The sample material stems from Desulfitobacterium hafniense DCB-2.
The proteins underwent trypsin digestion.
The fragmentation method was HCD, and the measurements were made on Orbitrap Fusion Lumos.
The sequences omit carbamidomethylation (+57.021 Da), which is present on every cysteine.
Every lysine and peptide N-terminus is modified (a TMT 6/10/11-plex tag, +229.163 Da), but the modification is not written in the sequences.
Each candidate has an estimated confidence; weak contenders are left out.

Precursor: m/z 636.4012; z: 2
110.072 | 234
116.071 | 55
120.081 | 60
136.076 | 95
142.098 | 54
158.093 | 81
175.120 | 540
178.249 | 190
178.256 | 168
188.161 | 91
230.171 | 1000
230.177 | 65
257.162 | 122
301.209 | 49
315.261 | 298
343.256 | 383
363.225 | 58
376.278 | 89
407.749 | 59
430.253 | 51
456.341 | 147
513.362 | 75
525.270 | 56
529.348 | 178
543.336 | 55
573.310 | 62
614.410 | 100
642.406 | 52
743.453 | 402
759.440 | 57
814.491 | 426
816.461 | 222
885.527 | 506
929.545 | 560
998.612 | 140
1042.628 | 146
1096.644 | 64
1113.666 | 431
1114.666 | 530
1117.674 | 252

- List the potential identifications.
  ILGTEAALVR
Confidence: 99%
Other contenders: n/a

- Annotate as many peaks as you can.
  cleaved tag at 230.17 | y9 at 929.55 | y1 at 175.12 | b7 at 885.53 | b6 at 814.49 | b5 at 743.45 | b1 at 343.26 | a1 at 315.26 | y8 at 816.46 | y5 at 529.35 | b2 at 456.34 | b8 at 998.61 | y2-NH3 at 257.16 | b4 at 614.41 | y1-NH3 at 158.09 | b3 at 513.36 | y7 at 759.44

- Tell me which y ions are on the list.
  y1, y5, y7, y8 and y9.

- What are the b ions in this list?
  b1, b2, b3, b4, b5, b6, b7 and b8.

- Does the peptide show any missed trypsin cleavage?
  No missed sites.

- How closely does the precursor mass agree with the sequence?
  The deviation from the calculated m/z of 636.3979 is +5.2 ppm.